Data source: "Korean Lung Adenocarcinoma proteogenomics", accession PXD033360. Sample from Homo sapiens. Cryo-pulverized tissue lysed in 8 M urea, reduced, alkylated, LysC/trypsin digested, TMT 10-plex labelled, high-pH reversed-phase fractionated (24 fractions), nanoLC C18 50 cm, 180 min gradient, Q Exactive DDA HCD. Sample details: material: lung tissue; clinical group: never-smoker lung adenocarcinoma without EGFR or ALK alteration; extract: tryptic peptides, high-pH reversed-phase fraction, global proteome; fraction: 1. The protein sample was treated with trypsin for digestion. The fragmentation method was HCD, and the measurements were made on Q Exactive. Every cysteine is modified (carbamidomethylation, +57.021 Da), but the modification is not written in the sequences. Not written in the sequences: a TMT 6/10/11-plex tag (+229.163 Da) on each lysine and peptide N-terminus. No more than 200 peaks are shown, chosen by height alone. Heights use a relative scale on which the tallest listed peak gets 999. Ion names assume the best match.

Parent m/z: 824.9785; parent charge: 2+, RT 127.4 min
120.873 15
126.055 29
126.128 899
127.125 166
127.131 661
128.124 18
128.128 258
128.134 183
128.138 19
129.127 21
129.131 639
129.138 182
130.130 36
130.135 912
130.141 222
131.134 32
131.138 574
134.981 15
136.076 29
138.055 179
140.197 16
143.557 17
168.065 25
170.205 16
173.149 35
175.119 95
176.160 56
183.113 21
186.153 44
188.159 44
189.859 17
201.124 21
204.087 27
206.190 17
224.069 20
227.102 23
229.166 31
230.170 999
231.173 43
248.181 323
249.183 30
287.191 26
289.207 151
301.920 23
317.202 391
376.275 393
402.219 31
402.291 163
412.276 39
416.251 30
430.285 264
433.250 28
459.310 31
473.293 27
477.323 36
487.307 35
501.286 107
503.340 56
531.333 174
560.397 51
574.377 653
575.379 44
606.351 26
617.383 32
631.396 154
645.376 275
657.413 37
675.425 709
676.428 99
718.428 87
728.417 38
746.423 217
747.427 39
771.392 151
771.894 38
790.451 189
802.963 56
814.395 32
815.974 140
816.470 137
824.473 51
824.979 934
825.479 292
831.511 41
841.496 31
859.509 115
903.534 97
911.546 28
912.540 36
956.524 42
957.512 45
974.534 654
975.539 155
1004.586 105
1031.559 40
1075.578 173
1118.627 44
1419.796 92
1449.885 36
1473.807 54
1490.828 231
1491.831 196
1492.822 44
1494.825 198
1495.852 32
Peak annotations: y1 +K at 376.275, y2 +T at 477.323, y3 +P at 574.377, y4 +T at 675.425, y5 +D at 790.451, y6 +L at 903.534, y7 +T at 1004.586, y8 +N at 1118.627, b1 +S at 317.202, b2 +L at 430.285, b3 +T at 531.333, b4 +N at 645.376, b5 +T at 746.423, b6 +L at 859.509, b7 +D at 974.534, b8 +T at 1075.578, y2-H2O at 459.310, y4-H2O at 657.413, b2-H2O at 412.276, b5-H2O at 728.417, b6-H2O at 841.496, b7-H2O at 956.524, b7-NH3 at 957.512, a1 at 289.207, a2 at 402.291, a3 at 503.340, a4 at 617.383, a5 at 718.428, a6 at 831.511, p-H2O++ at 815.974, p++ at 824.979, cleaved tag at 230.170, reporter ion at 126.128, reporter ion at 127.125, reporter ion at 127.131, reporter ion at 128.124, reporter ion at 128.128, reporter ion at 128.134, reporter ion at 128.138, reporter ion at 129.127, reporter ion at 129.131, reporter ion at 129.138, reporter ion at 130.130, reporter ion at 130.135, reporter ion at 130.141, reporter ion at 131.134, reporter ion at 131.138, cleaved tag 13C at 231.173, y3 13C at 575.379, y4 13C at 676.428, b5 13C at 747.427, p-H2O++ 13C at 816.470, p++ 13C at 825.479, b7 13C at 975.539
Proposed sequence: SLTNTLDTPTK
Est. probability: 99%
Mods: only the fixed ones; Monoisotopic mass: 1647.9449 Da; Explained intensity: 81%; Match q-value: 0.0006; Protein match: Hydroxysteroid dehydrogenase-like protein 2 (HSDL2, Q6YN16); Residues: 106-116; Taxon: Homo sapiens; Measured neutral mass: 1647.942 Da; Termini: one end was not made by the enzyme; Order not shown by the fragments: none